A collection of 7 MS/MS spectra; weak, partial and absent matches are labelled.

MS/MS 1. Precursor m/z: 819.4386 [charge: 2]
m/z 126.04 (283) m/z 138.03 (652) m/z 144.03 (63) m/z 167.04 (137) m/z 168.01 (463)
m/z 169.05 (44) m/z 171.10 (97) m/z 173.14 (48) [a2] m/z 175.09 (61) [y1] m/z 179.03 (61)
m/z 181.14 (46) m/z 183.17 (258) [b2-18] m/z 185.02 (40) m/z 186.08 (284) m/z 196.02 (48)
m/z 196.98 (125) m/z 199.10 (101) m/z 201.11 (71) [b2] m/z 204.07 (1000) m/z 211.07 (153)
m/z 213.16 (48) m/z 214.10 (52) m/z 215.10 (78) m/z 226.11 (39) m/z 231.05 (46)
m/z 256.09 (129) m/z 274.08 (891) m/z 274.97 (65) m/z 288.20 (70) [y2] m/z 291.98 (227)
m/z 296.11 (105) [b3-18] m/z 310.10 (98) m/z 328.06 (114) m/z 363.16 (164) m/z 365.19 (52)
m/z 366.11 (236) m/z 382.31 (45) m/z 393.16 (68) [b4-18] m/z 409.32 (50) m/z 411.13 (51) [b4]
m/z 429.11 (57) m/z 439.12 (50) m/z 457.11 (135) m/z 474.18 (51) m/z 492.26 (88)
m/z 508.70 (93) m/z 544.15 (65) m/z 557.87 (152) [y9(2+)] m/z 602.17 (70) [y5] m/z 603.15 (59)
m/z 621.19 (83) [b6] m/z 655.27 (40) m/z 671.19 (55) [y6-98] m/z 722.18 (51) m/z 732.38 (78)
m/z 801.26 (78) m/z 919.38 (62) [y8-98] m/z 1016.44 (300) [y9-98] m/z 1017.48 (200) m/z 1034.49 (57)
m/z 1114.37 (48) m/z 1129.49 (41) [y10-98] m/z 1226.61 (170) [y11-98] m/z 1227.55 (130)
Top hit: ISLPLPTFS[+79.9663]SLNLR
Confidence: likely, 70%
Close rivals: ISLPLPTFSS[+79.9663]LNLR (long shot, 20%); ISLPLPT[+79.9663]FSSLNLR (long shot, 10%)
The site of the modification is ambiguous.
From protein: Vimentin (Vim, P20152)

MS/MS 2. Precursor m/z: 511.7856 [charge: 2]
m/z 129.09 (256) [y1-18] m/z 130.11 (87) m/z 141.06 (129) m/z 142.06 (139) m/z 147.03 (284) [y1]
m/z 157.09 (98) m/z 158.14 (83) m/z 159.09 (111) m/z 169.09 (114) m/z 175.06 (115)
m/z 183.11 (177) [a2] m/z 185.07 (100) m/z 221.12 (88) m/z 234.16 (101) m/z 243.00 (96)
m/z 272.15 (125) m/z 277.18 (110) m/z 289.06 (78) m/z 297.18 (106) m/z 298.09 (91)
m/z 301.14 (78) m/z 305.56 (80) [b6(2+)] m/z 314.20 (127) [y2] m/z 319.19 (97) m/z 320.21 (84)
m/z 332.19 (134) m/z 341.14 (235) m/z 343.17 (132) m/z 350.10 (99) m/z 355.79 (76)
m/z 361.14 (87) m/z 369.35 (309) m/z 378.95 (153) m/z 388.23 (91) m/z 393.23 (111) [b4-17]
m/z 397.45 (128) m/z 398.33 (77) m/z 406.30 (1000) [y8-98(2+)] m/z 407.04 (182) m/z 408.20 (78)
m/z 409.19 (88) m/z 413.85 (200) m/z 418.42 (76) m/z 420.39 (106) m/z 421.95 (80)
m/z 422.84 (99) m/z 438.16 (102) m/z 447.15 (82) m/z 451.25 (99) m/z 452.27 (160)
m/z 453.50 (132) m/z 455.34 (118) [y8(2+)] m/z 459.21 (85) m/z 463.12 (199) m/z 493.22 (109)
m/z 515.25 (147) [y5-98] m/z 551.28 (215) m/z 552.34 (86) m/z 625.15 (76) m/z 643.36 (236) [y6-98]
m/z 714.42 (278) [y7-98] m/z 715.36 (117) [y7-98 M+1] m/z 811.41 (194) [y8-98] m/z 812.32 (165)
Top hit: LPAKLSVS[+79.9663]K
Confidence: likely, 75%
Close rivals: LPAKLS[+79.9663]VSK (long shot, 25%)
The site of the modification is ambiguous.
From protein: Caveolae-associated protein 1 (Cavin1, O54724)

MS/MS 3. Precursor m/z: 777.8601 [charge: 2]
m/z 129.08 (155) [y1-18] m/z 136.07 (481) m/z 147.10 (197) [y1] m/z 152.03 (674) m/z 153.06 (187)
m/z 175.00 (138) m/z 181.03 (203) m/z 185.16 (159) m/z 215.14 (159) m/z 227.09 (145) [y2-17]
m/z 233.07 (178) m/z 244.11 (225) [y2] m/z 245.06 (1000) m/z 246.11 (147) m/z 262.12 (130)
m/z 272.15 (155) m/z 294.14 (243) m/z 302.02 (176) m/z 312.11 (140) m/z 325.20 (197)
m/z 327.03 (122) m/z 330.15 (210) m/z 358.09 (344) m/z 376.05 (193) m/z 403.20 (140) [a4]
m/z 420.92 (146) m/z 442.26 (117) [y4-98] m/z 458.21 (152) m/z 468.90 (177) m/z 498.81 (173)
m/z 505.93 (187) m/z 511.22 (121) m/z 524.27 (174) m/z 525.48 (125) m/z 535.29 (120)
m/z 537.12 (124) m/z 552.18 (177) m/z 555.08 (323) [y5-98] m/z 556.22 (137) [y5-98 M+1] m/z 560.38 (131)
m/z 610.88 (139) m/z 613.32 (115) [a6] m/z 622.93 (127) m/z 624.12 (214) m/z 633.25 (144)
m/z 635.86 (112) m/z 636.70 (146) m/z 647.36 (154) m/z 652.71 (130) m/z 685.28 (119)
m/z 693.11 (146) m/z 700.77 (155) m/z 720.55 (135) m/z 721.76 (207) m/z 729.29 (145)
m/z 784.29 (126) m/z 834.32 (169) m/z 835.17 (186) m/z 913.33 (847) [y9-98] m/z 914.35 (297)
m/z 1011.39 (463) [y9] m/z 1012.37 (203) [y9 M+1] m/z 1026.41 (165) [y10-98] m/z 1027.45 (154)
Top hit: VSPM[+15.9949]LPSSSLES[+79.9663]PK
Confidence: near certain, 98%
Calculated mass: 1553.7048 Da
Cleavages seen: 3 of 13
From protein: Unconventional myosin-IXb (Myo9b, Q9QY06)

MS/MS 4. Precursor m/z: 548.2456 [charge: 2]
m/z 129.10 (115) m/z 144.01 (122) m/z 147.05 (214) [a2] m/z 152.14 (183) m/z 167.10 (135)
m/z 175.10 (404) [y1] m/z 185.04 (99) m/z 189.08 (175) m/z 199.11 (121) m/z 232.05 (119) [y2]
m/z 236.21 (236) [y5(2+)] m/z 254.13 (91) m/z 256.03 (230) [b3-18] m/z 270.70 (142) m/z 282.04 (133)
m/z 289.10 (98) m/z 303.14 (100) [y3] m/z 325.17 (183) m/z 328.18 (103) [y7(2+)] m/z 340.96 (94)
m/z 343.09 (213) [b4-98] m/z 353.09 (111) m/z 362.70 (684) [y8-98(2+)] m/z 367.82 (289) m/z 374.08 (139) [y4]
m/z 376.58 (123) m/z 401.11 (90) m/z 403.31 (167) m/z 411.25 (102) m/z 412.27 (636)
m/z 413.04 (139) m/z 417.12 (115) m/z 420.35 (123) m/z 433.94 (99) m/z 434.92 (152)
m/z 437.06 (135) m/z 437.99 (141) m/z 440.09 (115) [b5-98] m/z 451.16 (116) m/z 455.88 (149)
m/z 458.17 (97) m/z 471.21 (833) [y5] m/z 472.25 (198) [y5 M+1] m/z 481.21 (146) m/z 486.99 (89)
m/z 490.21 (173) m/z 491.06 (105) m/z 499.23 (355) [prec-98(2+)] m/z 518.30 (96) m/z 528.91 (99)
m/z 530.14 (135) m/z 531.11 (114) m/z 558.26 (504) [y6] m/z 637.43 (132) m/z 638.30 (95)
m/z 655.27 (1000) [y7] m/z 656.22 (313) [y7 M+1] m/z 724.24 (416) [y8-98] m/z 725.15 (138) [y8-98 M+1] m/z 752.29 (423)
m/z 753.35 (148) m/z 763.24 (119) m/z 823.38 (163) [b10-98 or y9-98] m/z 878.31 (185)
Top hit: SSVS[+79.9663]PSPAAGR
Confidence: near certain, 99%
Calculated mass: 1094.4758 Da
Cleavages seen: 7 of 10
From protein: Nuclear pore complex protein Nup214 (Nup214, Q80U93)

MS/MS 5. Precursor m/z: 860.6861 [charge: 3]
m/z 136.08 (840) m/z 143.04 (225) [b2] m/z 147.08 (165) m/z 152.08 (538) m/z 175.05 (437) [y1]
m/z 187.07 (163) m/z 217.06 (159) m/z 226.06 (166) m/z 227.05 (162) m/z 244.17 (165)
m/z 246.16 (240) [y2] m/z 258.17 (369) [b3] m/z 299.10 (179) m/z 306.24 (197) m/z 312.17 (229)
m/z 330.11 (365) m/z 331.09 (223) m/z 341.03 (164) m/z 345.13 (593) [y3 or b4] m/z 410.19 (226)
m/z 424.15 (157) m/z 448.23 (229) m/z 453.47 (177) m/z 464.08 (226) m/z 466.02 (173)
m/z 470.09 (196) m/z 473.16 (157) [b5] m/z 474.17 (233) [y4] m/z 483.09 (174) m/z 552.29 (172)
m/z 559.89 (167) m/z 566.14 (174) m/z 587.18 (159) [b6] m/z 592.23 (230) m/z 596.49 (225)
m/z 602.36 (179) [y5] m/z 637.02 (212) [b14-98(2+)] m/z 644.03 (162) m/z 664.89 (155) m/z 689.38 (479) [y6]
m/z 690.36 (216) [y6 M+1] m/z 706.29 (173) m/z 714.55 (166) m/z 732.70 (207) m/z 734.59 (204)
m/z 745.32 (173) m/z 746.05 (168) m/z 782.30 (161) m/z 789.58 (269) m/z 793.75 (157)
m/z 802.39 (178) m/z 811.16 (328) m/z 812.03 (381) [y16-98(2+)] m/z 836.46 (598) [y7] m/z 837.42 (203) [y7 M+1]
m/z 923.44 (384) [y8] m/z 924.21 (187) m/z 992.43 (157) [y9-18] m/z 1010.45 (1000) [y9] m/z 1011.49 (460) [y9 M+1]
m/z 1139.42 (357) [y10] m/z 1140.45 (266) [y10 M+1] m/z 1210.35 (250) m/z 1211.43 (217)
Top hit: AADSQNSGEGNTS[+79.9663]AAESSFSQEVAR
Confidence: toss-up, 40%
Close rivals: AADSQNS[+79.9663]GEGNTSAAESSFSQEVAR (long shot, 25%); AADSQNSGEGNT[+79.9663]SAAESSFSQEVAR (long shot, 25%)
The site of the modification is ambiguous.
From protein: Nucleoprotein TPR (Tpr, F6ZDS4)

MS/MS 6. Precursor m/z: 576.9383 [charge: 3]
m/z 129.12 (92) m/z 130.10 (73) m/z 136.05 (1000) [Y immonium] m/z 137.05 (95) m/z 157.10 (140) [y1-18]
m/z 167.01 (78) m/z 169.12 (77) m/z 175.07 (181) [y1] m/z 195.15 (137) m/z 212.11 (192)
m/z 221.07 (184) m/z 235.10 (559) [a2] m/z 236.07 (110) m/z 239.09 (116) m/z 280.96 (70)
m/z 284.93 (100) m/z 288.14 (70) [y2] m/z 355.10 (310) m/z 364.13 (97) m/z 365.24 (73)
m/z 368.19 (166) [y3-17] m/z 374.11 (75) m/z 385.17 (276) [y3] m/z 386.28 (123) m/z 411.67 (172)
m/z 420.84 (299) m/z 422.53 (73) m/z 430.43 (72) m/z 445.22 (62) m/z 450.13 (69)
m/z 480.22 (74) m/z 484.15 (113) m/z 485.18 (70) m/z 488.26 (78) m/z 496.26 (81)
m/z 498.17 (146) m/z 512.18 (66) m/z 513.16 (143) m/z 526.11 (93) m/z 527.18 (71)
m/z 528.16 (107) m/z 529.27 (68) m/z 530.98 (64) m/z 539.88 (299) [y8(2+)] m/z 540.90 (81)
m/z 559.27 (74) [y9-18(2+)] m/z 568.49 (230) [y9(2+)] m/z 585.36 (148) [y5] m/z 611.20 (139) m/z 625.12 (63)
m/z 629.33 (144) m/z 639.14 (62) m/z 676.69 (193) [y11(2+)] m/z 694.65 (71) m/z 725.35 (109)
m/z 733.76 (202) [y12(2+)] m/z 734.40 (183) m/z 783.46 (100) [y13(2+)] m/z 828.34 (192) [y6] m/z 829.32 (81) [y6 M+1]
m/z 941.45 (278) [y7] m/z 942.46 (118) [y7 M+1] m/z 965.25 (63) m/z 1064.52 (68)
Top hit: YVDSEGHLY[+79.9663]TVPIR
Confidence: very likely, 90%
Close rivals: YVDSEGHLYT[+79.9663]VPIR (long shot, 5%)
The site of the modification is ambiguous.
Calculated mass: 1727.7920 Da
Cleavages seen: 11 of 13
From protein: Caveolin-1 (Cav1, P49817)

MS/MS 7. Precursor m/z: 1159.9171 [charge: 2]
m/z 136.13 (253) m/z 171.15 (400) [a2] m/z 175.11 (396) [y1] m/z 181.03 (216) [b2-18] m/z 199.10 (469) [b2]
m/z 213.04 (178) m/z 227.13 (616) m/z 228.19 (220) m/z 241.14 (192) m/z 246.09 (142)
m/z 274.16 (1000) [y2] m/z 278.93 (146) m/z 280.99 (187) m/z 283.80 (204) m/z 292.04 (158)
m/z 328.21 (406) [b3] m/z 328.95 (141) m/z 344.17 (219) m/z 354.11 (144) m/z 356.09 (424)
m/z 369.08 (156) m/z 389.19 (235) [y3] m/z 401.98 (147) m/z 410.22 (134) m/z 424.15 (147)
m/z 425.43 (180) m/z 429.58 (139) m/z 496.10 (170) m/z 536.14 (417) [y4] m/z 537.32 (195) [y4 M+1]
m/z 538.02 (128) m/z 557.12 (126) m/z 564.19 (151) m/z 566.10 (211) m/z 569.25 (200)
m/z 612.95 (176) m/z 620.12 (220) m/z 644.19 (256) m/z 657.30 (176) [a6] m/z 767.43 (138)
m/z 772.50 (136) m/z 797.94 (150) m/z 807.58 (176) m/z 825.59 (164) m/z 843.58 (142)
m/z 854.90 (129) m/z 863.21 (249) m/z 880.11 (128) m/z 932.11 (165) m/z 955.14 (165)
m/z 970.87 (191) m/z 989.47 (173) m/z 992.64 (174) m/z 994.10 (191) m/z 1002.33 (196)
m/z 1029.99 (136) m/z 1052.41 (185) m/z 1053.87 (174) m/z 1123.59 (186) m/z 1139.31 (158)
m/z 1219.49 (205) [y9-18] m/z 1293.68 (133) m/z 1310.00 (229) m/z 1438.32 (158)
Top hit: TPEELDDS[+79.9663]DFET[+79.9663]EDFDVR
Confidence: likely, 70%
Close rivals: T[+79.9663]PEELDDSDFET[+79.9663]EDFDVR (long shot, 30%)
The site of the modification is ambiguous.
From protein: Catenin alpha-1 (Ctnna1, P26231)

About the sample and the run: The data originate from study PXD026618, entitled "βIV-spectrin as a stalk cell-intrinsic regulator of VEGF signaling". The sample was prepared from Mus musculus. Note that the instrument was Orbitrap Fusion Lumos. Fragments were measured at unit resolution, so match them within 0.5 m/z.